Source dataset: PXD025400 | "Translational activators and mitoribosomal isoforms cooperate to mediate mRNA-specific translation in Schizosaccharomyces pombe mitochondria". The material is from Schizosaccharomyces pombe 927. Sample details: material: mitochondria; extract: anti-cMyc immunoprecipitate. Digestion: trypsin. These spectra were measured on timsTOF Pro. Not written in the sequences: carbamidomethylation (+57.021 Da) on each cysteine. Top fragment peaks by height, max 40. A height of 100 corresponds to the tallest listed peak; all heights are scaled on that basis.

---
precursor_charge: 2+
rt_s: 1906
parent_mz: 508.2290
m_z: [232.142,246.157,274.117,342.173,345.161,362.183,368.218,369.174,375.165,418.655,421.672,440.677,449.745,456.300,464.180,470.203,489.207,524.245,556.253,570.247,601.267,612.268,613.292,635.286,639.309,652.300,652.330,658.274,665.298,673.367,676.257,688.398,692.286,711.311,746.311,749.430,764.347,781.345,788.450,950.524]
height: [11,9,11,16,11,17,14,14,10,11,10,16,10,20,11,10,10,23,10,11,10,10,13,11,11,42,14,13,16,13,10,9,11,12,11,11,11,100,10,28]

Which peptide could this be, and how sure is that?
{"AYEQYEGR": "99%"}

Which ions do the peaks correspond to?
y2+ = 232.142; y4+ = 524.245; y5-NH3+ = 635.286; y5+ = 652.300; y6+ = 781.345